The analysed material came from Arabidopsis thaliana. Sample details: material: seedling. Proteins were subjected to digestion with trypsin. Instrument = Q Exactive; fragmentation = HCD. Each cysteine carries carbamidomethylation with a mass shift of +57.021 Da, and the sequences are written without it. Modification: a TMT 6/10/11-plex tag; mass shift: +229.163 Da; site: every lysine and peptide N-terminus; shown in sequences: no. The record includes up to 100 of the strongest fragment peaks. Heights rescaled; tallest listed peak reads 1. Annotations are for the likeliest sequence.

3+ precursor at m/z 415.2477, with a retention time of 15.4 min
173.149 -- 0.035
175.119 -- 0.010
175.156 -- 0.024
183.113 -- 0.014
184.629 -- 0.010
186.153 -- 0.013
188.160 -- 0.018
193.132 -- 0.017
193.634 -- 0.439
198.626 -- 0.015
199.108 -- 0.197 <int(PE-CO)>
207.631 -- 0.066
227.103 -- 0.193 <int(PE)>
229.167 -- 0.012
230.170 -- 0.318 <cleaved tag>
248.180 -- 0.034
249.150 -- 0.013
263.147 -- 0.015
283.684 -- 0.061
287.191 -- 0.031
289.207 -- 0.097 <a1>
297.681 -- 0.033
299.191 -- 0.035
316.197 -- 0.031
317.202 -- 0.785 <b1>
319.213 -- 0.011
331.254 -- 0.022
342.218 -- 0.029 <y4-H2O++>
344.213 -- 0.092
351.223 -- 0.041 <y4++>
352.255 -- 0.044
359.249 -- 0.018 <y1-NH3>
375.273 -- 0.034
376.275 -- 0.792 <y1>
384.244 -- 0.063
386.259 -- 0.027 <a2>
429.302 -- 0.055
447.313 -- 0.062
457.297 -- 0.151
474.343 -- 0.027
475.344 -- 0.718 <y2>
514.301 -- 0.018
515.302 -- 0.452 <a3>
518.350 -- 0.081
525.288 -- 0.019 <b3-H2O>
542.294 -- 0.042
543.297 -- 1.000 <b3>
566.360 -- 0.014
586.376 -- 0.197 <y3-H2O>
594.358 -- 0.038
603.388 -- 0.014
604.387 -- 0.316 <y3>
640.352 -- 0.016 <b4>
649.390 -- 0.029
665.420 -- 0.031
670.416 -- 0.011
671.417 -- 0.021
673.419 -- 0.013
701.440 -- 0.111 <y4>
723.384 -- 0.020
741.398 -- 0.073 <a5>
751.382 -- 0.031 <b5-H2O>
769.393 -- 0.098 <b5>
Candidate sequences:
  SPEPEVK 0.98
Share of listed intensity explained: 75% | Bond coverage: 5 of 6 | Organism: Arabidopsis thaliana | Measured neutral mass: 1242.721 Da